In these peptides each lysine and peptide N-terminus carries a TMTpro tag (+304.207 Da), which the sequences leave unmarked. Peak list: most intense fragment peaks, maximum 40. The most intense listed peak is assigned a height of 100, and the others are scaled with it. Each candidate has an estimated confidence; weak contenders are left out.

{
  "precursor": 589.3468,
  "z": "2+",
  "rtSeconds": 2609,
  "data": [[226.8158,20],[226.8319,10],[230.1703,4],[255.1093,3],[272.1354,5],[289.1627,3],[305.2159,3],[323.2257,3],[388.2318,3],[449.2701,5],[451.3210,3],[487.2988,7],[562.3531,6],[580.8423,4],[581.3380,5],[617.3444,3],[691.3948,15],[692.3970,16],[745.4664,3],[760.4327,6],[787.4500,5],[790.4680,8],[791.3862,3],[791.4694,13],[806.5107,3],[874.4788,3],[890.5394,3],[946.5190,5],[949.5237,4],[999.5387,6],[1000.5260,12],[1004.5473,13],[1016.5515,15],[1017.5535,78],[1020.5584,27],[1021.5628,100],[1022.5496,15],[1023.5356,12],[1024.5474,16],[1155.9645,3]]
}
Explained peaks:
272.1354,y2-NH3
289.1627,y2
305.2159,tag ion
388.2318,y3
449.2701,b2
487.2988,y4
562.3531,b3
580.8423,precursor-NH3++
691.3948,b4
790.4680,b5
Proposed sequence: SGIEVVNR, 90%
PTMs: only the fixed ones; Calculated monoisotopic mass: 1176.6787 Da; Matched intensity: 12%; Cleavages seen: 5 of 7; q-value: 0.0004; Protein: Putative GTP cyclohydrolase, riboflavin biosynthesis (Bd1533, Q6MMU0); Location: 362-369; Species: Bdellovibrio bacteriovorus; Neutral mass: 1176.679 Da

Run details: Species of origin: Bdellovibrio bacteriovorus HD100. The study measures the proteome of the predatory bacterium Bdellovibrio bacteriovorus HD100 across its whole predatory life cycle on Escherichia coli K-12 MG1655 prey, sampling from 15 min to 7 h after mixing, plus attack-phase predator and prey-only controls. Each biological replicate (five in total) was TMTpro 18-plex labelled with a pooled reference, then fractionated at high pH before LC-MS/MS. Experimental condition: strain: HD100 and K-12 MG1655; material: cell pellet; genotype: wild type; medium: Ca/HEPES buffer. The proteins underwent trypsin digestion. Mass spectrometer: Orbitrap Fusion Lumos.